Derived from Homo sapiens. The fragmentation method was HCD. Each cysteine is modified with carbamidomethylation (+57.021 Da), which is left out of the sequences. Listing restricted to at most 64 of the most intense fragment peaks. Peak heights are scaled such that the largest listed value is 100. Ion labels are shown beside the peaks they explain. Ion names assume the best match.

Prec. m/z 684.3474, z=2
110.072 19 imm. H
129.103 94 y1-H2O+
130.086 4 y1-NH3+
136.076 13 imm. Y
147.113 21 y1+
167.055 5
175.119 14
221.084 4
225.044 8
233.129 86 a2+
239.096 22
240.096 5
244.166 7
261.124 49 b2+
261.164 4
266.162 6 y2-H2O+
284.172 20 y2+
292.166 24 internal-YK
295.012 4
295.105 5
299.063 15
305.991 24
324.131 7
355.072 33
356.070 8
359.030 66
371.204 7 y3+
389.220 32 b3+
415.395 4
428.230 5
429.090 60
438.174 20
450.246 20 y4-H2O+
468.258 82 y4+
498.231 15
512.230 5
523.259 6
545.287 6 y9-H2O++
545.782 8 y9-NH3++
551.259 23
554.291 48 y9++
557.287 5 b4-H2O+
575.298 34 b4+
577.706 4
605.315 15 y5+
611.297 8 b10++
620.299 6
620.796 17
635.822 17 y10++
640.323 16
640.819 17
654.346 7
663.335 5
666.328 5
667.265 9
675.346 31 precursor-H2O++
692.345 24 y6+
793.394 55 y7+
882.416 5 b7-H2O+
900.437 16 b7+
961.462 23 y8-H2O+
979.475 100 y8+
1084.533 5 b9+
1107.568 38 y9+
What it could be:
1) PYKWTSHPSHK, probability 99%
Modifications: none
Molecular formula: C64H90N18O16
Calculated monoisotopic mass: 1366.6782 Da
Precursor error: +1.5 ppm
Backbone bonds with an ion: 10 of 10
Protein's organism: Homo sapiens
Measured neutral mass: 1366.680 Da
Order not fixed by the main ion series: none